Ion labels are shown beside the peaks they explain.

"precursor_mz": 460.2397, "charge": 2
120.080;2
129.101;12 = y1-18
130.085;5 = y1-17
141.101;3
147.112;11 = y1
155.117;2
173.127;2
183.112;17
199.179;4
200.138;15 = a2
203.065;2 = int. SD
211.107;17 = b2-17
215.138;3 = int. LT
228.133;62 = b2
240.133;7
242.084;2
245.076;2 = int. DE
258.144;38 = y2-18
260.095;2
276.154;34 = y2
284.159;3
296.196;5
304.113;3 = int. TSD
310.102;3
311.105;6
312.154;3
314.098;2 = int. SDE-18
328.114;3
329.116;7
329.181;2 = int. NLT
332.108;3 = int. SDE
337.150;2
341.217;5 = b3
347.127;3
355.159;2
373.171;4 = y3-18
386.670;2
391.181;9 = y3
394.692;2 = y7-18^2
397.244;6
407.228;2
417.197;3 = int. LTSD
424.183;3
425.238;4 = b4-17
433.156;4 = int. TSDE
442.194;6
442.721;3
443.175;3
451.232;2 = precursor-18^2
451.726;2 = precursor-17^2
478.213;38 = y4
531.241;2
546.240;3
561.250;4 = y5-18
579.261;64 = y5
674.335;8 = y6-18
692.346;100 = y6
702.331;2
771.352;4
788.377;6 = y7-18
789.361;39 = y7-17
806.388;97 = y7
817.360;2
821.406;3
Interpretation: INLTSDEK
Assignment confidence: 99%
Could also be: nothing close
Mods: none | Molecular formula: C38H66N10O16 | Error: -1.1 ppm | Bonds covered: 7 of 7 | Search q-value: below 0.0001 | Measured neutral mass: 918.465 Da

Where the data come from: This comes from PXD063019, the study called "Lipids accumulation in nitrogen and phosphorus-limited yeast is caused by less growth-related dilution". The study's record names Yarrowia lipolytica and Rhodotorula toruloides. Sample conditions: strain: IFO0880; material: cells; method: label-free data-dependent acquisition, Orbitrap Fusion Lumos. Proteins were digested with trypsin. The fragmentation method was HCD.